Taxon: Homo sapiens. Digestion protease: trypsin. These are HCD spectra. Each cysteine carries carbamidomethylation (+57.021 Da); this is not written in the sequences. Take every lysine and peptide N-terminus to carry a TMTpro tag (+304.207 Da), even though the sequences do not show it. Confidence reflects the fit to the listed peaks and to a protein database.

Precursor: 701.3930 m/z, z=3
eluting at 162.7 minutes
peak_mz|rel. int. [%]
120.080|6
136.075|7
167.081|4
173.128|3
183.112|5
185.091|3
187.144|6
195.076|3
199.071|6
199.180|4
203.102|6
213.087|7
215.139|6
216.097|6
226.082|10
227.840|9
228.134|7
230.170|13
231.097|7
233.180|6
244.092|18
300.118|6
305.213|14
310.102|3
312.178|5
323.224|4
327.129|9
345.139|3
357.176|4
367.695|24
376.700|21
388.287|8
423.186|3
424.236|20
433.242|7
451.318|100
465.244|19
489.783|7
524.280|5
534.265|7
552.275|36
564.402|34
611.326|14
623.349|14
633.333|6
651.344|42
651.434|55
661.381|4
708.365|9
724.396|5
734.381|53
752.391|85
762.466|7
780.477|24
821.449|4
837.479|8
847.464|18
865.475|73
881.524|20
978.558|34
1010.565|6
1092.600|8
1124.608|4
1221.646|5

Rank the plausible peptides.
* CSVTLLNETESLK - high

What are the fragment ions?
internal TL-CO = 187.144, internal ET-CO = 203.102, internal ET-H2O = 213.087, internal TL = 215.139, internal NE-CO = 216.097, internal NE-H2O = 226.082, internal LN = 228.134, internal ET = 231.097, internal NE = 244.092, intact tag = 305.213, internal NET-H2O = 327.129, internal NET = 345.139, internal LNE = 357.176, y1 = 451.318, b1 = 465.244, a2 = 524.280, b2-H2O = 534.265, b2 = 552.275, y2 = 564.402, a3 = 623.349, b3-H2O = 633.333, b3 = 651.344, y3 = 651.434, a4 = 724.396, b4-H2O = 734.381, b4 = 752.391, y4-H2O = 762.466, y4 = 780.477, a5 = 837.479, b5-H2O = 847.464, b5 = 865.475, y5 = 881.524, b6 = 978.558, y6 = 1010.565, b7 = 1092.600, y7 = 1124.608, b8 = 1221.646